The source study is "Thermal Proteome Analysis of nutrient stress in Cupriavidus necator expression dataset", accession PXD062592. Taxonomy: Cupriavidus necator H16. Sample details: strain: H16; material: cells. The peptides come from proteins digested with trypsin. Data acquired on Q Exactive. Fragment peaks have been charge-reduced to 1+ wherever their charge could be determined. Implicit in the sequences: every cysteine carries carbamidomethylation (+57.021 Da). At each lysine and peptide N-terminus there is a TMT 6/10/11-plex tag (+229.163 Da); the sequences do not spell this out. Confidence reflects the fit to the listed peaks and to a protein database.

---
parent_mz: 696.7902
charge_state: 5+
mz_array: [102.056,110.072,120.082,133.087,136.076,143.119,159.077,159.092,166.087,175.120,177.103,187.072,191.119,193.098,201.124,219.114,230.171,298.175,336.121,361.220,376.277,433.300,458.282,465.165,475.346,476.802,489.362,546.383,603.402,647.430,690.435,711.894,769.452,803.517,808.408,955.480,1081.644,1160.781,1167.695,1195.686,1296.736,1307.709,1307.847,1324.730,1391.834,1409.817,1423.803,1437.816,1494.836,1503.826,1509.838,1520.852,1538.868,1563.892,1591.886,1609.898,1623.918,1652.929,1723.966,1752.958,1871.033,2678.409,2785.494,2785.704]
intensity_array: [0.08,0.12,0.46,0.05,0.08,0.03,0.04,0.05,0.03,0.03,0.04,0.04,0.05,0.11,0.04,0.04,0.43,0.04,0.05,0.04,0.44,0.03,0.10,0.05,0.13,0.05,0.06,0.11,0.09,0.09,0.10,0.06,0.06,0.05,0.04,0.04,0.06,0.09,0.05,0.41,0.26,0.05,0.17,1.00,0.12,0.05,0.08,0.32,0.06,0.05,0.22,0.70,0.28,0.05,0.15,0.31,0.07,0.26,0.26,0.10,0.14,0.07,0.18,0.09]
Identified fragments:
mz,ion
376.277,y1 +K
475.346,y2 +V
603.402,y3 +Q
690.435,y4 +S
803.517,y5 +L
1160.781,y6 +K
1307.847,y7 +F
769.452,y9++ +DD
1652.929,y10 +D
1723.966,y11 +A
1871.033,y12 +F
458.282,b2 +VE
298.175,b3++ +H
476.802,b4++ +K
1081.644,b5 +E
361.220,b5+++
1195.686,b6 +N
1324.730,b7 +E
1437.816,b8 +L
1538.868,b9 +T
1609.898,b10 +A
1307.709,b7-NH3
1520.852,b9-H2O
1591.886,b10-H2O
1167.695,a6
1296.736,a7
1409.817,a8
159.077,AD-CO internal
187.072,AD internal
191.119,AF-CO internal
201.124,LS internal
219.114,AF internal
102.056,Imm-E
110.072,Imm-H
120.082,Imm-F
230.171,whole tag
Putative peptide: VEHKENELTAFADDDFKLSQVK - 99%
Matched intensity: 77%
Bonds covered: 19 of 21
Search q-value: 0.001
Taxon: Cupriavidus necator
Neutral mass: 3478.915 Da
Residues the ladder does not order: V1-E2